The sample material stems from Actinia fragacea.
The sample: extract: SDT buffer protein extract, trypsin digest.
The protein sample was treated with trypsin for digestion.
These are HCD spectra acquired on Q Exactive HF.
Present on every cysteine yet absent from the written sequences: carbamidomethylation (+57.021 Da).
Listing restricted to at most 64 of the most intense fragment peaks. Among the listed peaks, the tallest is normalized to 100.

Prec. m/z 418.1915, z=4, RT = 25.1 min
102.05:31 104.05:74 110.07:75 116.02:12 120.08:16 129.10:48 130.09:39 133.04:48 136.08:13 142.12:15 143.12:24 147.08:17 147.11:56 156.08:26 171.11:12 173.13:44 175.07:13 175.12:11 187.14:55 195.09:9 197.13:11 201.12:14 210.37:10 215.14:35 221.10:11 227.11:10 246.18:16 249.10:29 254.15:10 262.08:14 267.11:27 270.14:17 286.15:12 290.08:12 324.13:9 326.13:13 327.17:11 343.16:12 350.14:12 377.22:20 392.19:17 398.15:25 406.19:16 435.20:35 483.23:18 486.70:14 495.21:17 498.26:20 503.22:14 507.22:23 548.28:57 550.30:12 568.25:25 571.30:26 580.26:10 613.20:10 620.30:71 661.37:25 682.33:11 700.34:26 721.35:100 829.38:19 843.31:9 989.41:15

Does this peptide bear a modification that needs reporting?
The answer is no.

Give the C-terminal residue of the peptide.
Lysine, K.

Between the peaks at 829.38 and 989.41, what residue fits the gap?
For a gap of 160.03, the match is cysteine (C) with carbamidomethylation, with residue mass 160.03.

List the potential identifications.
1. MEHLGLCEEGHMVK [very strong]

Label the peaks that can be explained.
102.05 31 imm(E)
104.05 74 imm(M)
110.07 75 imm(H)
116.02 12 ?
120.08 16 ?
129.10 48 y1-H2O
130.09 39 y1-NH3
133.04 48 imm(C(cam))
136.08 13 ?
142.12 15 ?
143.12 24 ?
147.08 17 ?
147.11 56 y1
156.08 26 ?
171.11 12 ?
173.13 44 ?
175.07 13 ?
175.12 11 ?
187.14 55 ?
195.09 9 ?
197.13 11 ?
201.12 14 ?
210.37 10 ?
215.14 35 ?
221.10 11 ?
227.11 10 ?
246.18 16 y2
249.10 29 ?
254.15 10 ?
262.08 14 ?
267.11 27 ?
270.14 17 ?
286.15 12 y5^2
290.08 12 ?
324.13 9 internal-EGH
326.13 13 internal-GHM
327.17 11 ?
343.16 12 ?
350.14 12 ?
377.22 20 y3
392.19 17 ?
398.15 25 b3
406.19 16 y7-H2O^2
435.20 35 ?
483.23 18 ?
486.70 14 y8-NH3^2
495.21 17 y8^2
498.26 20 ?
503.22 14 ?
507.22 23 ?
548.28 57 ?
550.30 12 ?
568.25 25 b5
571.30 26 y5
580.26 10 y10^2
613.20 10 ?
620.30 71 ?
661.37 25 ?
682.33 11 y6-H2O
700.34 26 y6
721.35 100 ?
829.38 19 y7
843.31 9 ?
989.41 15 y8